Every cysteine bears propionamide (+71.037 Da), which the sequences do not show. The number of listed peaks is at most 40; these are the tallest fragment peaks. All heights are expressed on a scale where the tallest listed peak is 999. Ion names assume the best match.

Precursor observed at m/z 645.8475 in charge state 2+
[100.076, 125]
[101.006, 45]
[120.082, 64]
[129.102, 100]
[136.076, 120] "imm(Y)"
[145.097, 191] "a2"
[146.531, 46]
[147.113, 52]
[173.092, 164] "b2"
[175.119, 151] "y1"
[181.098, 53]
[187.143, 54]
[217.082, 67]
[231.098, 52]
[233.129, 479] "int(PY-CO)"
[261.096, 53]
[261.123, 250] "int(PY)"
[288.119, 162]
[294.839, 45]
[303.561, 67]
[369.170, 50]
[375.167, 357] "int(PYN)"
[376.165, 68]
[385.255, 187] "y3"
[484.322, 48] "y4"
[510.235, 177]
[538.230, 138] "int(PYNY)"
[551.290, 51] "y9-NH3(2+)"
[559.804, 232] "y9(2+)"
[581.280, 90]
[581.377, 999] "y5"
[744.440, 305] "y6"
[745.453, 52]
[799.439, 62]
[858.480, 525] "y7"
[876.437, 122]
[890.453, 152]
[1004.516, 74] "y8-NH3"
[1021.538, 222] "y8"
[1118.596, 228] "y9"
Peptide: ATPYNYPVPLR
Posterior probability: 99%
Precursor mass error: +2.8 ppm | Explained intensity: 73% | Bond coverage: 8 of 10 | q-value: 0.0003

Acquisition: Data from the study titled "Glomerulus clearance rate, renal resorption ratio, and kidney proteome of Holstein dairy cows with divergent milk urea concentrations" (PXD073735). Derived from Bos taurus. Sample details: strain: German Holstein; material: kidney cortex and medulla; medium: total mixed ration, 15% crude protein. Cleavage enzyme: trypsin. Data acquired on Q Exactive HF.